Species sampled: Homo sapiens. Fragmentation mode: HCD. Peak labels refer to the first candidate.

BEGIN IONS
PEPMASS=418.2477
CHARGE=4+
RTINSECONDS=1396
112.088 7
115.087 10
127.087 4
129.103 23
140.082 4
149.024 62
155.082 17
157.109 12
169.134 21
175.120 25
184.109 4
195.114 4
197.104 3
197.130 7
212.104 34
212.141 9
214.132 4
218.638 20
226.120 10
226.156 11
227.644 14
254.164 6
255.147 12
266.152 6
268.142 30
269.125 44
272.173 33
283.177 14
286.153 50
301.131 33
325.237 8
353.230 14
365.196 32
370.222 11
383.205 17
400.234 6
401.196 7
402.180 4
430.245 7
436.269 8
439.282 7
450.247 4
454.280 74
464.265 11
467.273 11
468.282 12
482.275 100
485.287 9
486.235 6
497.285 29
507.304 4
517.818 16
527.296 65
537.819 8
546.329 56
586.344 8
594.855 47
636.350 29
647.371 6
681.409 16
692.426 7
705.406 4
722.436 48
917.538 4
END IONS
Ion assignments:
175.120 y1
272.173 y2
400.234 y3
497.285 y4
722.436 y6
468.282 y8++
517.818 y9++
546.329 y10++
594.855 y11++
286.153 b2
383.205 b3
482.275 b4
636.350 b6
157.109 y1-H2O
254.164 y2-H2O
255.147 y2-NH3
705.406 y6-NH3
537.819 y10-NH3++
586.344 y11-NH3++
268.142 b2-H2O
269.125 b2-NH3
365.196 b3-H2O
464.265 b4-H2O
454.280 a4
127.087 int(PG-CO)
155.082 int(PG)
169.134 int(PV-CO)
197.130 int(PV)
214.132 int(GR)
226.120 int(PQ)
226.156 int(PK)
353.230 int(RPV)
370.222 int(GVGR)
439.282 int(GRPK)
467.273 int(PGVGR)
112.088 Imm-R-NH3
Sequence: Q[Deamidated]RPVPGVGRPKPQPR
Est. probability: 99%
Modified residues: deamidation on Q1 | Formula: C73H124N26O19 | Precursor mass error: +4.8 ppm | Explained intensity: 68% | Protein: Unconventional myosin-If (MYO1F, O00160) | Species: Homo sapiens | Precursor neutral mass: 1668.962 Da | Residues whose order the peaks leave open: Q1-R2, G8-R9, P10-K11